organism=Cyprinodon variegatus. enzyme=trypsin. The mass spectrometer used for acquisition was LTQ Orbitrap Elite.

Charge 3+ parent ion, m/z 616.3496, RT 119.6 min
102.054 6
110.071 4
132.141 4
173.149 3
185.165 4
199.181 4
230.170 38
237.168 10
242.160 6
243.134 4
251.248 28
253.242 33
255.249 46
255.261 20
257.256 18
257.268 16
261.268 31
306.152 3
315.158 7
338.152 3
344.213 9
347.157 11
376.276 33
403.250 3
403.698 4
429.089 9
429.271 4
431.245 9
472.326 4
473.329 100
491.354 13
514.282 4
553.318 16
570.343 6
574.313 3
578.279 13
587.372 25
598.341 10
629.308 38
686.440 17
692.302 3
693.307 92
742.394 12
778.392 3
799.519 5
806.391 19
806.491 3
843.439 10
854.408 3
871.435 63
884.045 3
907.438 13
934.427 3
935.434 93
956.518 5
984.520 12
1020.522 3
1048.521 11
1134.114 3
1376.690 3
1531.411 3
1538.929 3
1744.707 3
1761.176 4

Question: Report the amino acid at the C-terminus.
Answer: Residue: lysine (K).

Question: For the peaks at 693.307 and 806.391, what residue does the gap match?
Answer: The separation is 113.084, consistent with leucine or isoleucine (L/I) at residue mass 113.084.

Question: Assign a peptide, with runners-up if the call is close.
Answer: (tmt)-NSM(ox)DLEIIVNPK(tmt), 99%

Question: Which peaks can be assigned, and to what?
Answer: 102.054 -> immonium E | 230.170 -> intact tag | 237.168 -> y2^2 | 243.134 -> LE internal | 344.213 -> b1 | 376.276 -> y1 | 403.250 -> a2 | 431.245 -> b2 | 473.329 -> y2 | 514.282 -> b3-64 | 570.343 -> y3-17 | 578.279 -> b3 | 587.372 -> y3 | 629.308 -> b4-64 | 686.440 -> y4 | 693.307 -> b4 | 742.394 -> b5-64 | 778.392 -> a5 | 799.519 -> y5 | 806.391 -> b5 | 871.435 -> b6-64 | 907.438 -> a6 | 935.434 -> b6 | 984.520 -> b7-64 | 1020.522 -> a7 | 1048.521 -> b7